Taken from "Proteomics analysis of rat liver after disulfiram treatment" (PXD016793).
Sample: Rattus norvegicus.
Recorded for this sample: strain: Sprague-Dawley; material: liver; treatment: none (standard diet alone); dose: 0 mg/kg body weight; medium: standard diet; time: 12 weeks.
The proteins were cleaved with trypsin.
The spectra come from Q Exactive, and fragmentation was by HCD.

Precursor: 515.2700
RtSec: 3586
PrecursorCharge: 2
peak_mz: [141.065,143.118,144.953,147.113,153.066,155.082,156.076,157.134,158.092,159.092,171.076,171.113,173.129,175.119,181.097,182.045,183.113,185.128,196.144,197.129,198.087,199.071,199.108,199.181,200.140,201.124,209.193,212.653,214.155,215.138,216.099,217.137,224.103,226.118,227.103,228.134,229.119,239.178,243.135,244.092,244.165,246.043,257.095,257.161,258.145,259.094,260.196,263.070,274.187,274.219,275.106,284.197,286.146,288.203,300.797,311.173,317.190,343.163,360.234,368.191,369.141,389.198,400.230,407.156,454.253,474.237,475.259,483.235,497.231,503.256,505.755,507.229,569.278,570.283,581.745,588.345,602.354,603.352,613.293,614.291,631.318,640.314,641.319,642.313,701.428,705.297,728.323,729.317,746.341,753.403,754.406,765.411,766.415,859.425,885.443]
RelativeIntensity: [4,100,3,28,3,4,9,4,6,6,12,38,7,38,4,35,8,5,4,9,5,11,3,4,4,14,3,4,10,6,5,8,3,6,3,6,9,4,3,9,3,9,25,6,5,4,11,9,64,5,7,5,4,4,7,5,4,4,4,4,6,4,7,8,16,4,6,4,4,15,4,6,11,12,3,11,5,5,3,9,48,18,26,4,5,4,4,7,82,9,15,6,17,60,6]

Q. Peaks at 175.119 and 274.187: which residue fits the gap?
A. The match is valine (V): gap 99.068, residue mass 99.068.

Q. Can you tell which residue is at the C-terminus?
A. R, that is, arginine.

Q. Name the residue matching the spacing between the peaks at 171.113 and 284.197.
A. The residue mass of leucine or isoleucine (L/I) is 113.084, which matches the gap of 113.084.

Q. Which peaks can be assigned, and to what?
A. 143.12 -> a2 | 746.34 -> y6 | 274.19 -> y2 | 859.43 -> y7 | 631.32 -> y5 | 175.12 -> y1 | 171.11 -> b2 | 641.32 -> b6 | 503.26 -> y4 | 201.12 -> int LD-CO | 614.29 -> y5-NH3 | 229.12 -> int LD | 244.09 -> int DQ | 729.32 -> y6-NH3 | 257.16 -> y2-NH3 | 158.09 -> y1-NH3 | 284.20 -> b3 | 216.10 -> int DQ-CO

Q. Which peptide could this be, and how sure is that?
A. GILDQNDVR
How sure: near certain
Other possibilities: n/a

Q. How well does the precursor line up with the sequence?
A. Theory gives m/z 515.2698; the error is then +0.4 ppm.